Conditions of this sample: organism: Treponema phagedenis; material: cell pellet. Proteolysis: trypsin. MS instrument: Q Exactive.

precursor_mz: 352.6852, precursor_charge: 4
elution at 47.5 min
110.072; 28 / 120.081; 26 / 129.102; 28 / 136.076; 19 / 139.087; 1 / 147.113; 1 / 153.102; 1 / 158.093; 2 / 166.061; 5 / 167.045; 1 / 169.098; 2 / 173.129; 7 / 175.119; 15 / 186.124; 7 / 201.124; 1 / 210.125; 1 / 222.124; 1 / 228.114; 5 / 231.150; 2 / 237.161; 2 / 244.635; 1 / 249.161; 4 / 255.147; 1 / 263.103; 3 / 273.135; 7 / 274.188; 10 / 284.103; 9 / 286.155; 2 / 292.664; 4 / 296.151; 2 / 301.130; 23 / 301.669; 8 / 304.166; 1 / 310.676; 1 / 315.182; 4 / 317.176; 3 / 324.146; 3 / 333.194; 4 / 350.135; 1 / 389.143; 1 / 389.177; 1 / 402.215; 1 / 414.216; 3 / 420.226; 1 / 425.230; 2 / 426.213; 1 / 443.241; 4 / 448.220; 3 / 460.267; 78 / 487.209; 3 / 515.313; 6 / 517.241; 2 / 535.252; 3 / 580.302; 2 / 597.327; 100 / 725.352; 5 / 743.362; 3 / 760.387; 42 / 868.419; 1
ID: GKFDSLYHWVR
P(correct): 98%
Mods: none
Theoretical neutral mass: 1406.7095 Da
Observed mass: 1406.712 Da
Order not fixed by the main ion series: G1-K2
Peak annotations: 110.07 = imm. H, 120.08 = imm. F, 136.08 = imm. Y, 158.09 = y1-NH3, 169.10 = b2-NH3, 173.13 = internal-SL-CO, 175.12 = y1, 186.12 = b2, 201.12 = internal-SL, 222.12 = y3-NH3++, 263.10 = internal-FD, 273.14 = internal-YH-CO, 274.19 = y2, 286.16 = internal-WV, 296.15 = internal-HW-CO, 301.13 = internal-YH, 315.18 = b3-H2O, 324.15 = internal-HW, 333.19 = b3, 350.14 = internal-FDS, 414.22 = internal-LYH, 420.23 = a4, 443.24 = y3-NH3, 448.22 = b4, 460.27 = y3, 487.21 = internal-YHW, 517.24 = b5-H2O, 535.25 = b5, 580.30 = y4-NH3, 597.33 = y4, 743.36 = y5-NH3, 760.39 = y5